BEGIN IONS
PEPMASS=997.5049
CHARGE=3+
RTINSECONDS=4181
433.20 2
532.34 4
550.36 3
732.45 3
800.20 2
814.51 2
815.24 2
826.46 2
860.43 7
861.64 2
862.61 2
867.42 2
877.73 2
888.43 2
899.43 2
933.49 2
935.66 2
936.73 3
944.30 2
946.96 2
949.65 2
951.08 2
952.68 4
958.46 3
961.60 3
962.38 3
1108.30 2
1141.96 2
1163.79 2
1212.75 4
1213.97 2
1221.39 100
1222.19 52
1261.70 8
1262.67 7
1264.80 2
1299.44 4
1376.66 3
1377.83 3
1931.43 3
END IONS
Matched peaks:
y8+ 860.43
y17++ 936.73
y22++ 1221.39
y22+++ 814.51
y24++ 1299.44
b5+ 550.36
b15++ 867.42
y23-H2O++ 1261.70
b4-H2O+ 433.20
b5-H2O+ 532.34
Peptide candidates:
1. ETYGVPEELTDDEVRNGIIPLFVEGAK - probable
Chemical formula: C133H208N32O46 | Error: +0.3 ppm | Explained intensity: 51% | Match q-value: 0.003 | From protein: Prostaglandin F2alpha synthase (TCDM_00059, V5BT91) | Organism: Trypanosoma cruzi | Measured neutral mass: 2989.493 Da

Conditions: Derived from Trypanosoma cruzi Dm28c. Sample conditions: strain: Dm28c; treatment: pull-down bait TcSub2. The peptides result from digestion with trypsin. The spectra were recorded on LTQ Orbitrap XL ETD. MS2 resolution: low (0.5 m/z tolerance).